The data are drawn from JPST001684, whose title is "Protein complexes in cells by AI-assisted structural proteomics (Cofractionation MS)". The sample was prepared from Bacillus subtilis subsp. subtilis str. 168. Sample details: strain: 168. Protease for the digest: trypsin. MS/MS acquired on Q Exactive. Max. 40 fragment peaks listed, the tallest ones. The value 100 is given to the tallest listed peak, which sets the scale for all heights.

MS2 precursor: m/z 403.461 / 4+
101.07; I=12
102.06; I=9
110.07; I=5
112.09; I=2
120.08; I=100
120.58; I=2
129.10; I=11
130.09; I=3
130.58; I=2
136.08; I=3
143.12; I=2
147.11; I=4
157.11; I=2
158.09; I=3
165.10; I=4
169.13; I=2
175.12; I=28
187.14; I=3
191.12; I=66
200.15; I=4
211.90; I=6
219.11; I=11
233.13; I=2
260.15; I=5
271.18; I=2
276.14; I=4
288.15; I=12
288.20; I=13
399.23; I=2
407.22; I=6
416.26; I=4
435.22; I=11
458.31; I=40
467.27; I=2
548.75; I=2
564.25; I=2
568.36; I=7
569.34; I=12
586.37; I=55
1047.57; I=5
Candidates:
#1 RMFENFRDVQLR (99%)
Modified residues: none
Elemental formula: C70H111N23O19S
Monoisotopic mass: 1609.8147 Da
Share of listed intensity explained: 47%
Backbone bonds with an ion: 8 of 11
From protein: UPF0342 protein YheA (yheA, O07542)
Location: 40-51
Protein's organism: Bacillus subtilis
Residues whose order the peaks leave open: R1-M2, F6-D8
Peak identities: 101.07: Imm-Q, 102.06: Imm-E, 112.09: Imm-R-17, 120.08: Imm-F, 157.11: y1-18, 158.09: y1-17, 175.12: y1, 260.15: a2, 271.18: y2-17, 288.15: b2, 288.20: y2, 407.22: a3, 416.26: y3, 435.22: b3, 467.27: y7^2+, 548.75: b8^2+, 564.25: b4, 1047.57: y8